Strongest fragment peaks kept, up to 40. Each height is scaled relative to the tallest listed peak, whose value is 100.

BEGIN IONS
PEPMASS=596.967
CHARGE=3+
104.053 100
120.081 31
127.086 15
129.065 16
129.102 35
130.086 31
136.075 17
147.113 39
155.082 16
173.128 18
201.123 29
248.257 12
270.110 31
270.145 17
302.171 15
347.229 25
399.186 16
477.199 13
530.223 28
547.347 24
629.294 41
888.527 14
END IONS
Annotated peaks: 147.11 y1 +K, 347.23 y3 +TV, 547.35 y5 +SI, 270.15 b2 +(+26)-DK, 399.19 b3 +E, 530.22 b4 +M, 629.29 b5 +V, 129.10 y1-18, 130.09 y1-17, 127.09 int(PG-28), 155.08 int(PG), 173.13 int(SI-28), 201.12 int(SI), 270.11 int(PGD), 302.17 int(SIT), 104.05 M immonium
Proposed peptides:
1. (+26)-DKEMVMPGDNVSITVK	40%
Observed mass: 1787.879 Da

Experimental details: Taxonomy: Cupriavidus necator H16. Conditions of this sample: strain: Re2058/pCB113 (derived from H16); material: promoter pull-down eluate from crude protein extract; medium: mineral salts medium with canola oil and urea; treatment: promoter DNA pull-down. Peptides were produced with trypsin as the protease. Measurements were performed with Q Exactive HF as the instrument. Where isotope peaks gave a fragment's charge, it was converted to its singly charged m/z.